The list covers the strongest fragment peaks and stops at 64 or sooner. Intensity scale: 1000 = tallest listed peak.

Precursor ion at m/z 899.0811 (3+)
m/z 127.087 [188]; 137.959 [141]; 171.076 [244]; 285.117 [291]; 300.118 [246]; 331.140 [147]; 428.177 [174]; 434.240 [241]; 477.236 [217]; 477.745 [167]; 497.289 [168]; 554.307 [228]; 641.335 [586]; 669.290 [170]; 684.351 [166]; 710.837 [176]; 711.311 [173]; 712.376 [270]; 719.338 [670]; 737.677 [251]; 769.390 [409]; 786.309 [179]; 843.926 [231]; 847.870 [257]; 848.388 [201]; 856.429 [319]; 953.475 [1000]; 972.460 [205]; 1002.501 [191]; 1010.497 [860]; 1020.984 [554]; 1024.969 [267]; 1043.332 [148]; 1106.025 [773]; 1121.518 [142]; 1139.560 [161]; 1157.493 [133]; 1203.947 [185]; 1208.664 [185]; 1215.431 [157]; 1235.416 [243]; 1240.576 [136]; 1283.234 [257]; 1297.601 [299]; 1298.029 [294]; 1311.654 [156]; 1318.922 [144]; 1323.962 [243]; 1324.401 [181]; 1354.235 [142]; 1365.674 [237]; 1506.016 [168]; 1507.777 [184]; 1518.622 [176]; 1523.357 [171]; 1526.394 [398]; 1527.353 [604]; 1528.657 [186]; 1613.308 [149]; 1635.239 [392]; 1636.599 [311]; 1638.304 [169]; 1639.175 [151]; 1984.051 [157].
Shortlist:
  GFSGLQGPP[+15.9949]GSP[+15.9949]GSP[+15.9949]GEQGPSGASGPAGPR (prob. 35%)
Precursor neutral mass: 2694.221 Da
What each peak is: internal P[+15.9949]GE = 300.118, b4-H2O = 331.140, internal P[+15.9949]GEQ = 428.177, y11^2 = 477.236, y5 = 497.289, y6 = 554.307, y7 = 641.335, y16-NH3^2 = 710.837, y8 = 712.376, y16^2 = 719.338, y9 = 769.390, y10 = 856.429, y11 = 953.475, y12 = 1010.497, y23^2 = 1024.969, y13-NH3 = 1121.518, b14-H2O = 1240.576

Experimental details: Proteolysis: trypsin. Instrument used: LTQ Orbitrap Velos.